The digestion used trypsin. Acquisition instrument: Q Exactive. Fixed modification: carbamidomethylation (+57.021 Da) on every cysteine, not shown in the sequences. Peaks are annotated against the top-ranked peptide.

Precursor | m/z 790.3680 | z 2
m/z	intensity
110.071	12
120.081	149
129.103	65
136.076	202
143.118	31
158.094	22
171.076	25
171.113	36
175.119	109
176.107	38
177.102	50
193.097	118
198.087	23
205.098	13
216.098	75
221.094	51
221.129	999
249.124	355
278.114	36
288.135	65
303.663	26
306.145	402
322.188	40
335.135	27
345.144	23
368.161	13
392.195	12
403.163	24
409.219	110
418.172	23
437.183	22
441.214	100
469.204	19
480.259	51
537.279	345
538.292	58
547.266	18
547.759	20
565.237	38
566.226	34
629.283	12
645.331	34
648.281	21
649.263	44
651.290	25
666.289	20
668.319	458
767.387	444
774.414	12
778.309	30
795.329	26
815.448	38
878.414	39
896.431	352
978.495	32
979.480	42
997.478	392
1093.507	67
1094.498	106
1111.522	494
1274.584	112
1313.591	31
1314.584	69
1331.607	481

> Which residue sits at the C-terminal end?
Arginine (R)

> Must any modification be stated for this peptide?
Negative.

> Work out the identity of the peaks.
a2+ = 221.13, y10+ = 1111.52, y12+ = 1331.61, y6+ = 668.32, y7+ = 767.39, b3+ = 306.15, y9+ = 997.48, b2+ = 249.12, y8+ = 896.43, y5+ = 537.28, immonium Y = 136.08, immonium F = 120.08, internal-GY-CO = 193.10, y11+ = 1274.58, y3+ = 409.22, y1+ = 175.12, y10-NH3+ = 1094.50, a4+ = 441.21, internal-NT = 216.10, y12-NH3+ = 1314.58, y10-H2O+ = 1093.51, b3-H2O+ = 288.14, y4+ = 480.26, internal-GY = 221.09, internal-FG-CO = 177.10, y2+ = 322.19, y8-H2O+ = 878.41, b5-H2O+ = 565.24, internal-YN = 278.11, b5-NH3+ = 566.23, y12-H2O+ = 1313.59, internal-GYN = 335.14, b7-H2O+ = 795.33, y6-NH3+ = 651.29, internal-NT-H2O = 198.09, y1-NH3+ = 158.09, b6-H2O+ = 666.29, b4+ = 469.20, internal-FGY = 368.16, internal-FG = 205.10, y11-NH3++ = 629.28, y3-NH3+ = 392.20

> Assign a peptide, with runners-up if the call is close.
* TFGYNTEVMGASFR, 0.99

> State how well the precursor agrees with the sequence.
The m/z should be 790.3641 in theory, so the error is +4.9 ppm.

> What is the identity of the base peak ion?
m/z 221.129 corresponds to a2+, i.e. the first 2 residues (TF), charge 1+, minus CO.

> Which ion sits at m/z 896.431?
The peak at m/z 896.431 is assigned to y8+, which represents the last 8 residues (EVMGASFR), charge 1+.